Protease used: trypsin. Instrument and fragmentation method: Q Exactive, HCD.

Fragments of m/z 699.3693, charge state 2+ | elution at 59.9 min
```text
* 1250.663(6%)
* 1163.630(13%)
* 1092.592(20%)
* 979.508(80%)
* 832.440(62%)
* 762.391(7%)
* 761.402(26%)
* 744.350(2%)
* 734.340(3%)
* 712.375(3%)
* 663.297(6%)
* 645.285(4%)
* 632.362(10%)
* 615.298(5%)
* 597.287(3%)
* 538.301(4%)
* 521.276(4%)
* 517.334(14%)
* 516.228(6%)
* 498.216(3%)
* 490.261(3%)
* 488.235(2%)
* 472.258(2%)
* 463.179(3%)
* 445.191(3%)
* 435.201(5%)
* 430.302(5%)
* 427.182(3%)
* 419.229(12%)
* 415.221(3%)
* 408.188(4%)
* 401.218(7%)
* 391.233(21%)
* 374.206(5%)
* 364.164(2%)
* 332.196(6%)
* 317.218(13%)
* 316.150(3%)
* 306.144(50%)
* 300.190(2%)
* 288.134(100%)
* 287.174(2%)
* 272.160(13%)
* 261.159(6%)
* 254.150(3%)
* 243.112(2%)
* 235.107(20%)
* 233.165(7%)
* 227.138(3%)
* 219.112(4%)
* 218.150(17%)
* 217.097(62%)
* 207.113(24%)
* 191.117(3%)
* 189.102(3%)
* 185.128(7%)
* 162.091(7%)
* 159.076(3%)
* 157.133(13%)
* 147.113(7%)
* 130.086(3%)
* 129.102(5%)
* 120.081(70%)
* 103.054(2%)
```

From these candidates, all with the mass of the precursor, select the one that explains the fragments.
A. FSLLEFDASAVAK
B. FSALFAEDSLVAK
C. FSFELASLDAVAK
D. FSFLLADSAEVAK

Option B.

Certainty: almost certain
Peaks accounted for: 147.113 -> y1 | 218.150 -> y2 | 317.218 -> y3 | 430.302 -> y4 | 517.334 -> y5 | 632.362 -> y6 | 761.402 -> y7 | 832.440 -> y8 | 979.508 -> y9 | 490.261 -> y9²⁺ | 1092.592 -> y10 | 1163.630 -> y11 | 1250.663 -> y12 | 235.107 -> b2 | 306.144 -> b3 | 419.229 -> b4 | 129.102 -> y1-H2O | 130.086 -> y1-NH3 | 300.190 -> y3-NH3 | 217.097 -> b2-H2O | 288.134 -> b3-H2O | 401.218 -> b4-H2O | 207.113 -> a2 | 391.233 -> a4 | 157.133 -> int(AL-CO) | 159.076 -> int(SA) | 185.128 -> int(AL) | 191.117 -> int(FA-CO) | 219.112 -> int(FA) | 233.165 -> int(LF-CO) | 254.150 -> int(SAL-H2O) | 261.159 -> int(LF) | 272.160 -> int(SAL) | 316.150 -> int(DSL) | 332.196 -> int(ALF) | 415.221 -> int(DSLV) | 445.191 -> int(EDSL) | 463.179 -> int(FAED) | 120.081 -> immonium F